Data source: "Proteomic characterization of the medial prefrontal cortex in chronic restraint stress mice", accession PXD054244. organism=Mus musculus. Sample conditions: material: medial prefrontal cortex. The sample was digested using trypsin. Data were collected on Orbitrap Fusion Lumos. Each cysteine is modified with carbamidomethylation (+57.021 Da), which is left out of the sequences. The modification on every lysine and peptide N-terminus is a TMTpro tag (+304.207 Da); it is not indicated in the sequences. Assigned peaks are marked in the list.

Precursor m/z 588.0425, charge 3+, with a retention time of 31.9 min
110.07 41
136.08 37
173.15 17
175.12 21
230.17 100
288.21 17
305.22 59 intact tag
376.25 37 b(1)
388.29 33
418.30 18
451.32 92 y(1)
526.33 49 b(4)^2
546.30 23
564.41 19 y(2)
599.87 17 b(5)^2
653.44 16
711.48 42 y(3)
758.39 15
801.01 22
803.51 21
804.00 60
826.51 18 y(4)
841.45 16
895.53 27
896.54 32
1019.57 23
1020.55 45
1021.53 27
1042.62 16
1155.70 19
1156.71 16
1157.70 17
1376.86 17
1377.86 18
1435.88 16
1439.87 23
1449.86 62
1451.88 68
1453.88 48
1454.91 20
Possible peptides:
* AKQDFLK	confident, 98%
Mods: only the fixed ones
Molecular formula: C63[13C]21H139N13[15N]6O20
Error: +4.9 ppm
Matched intensity: 26%
Observed mass: 1761.106 Da
Order not fixed by the main ion series: K2-Q3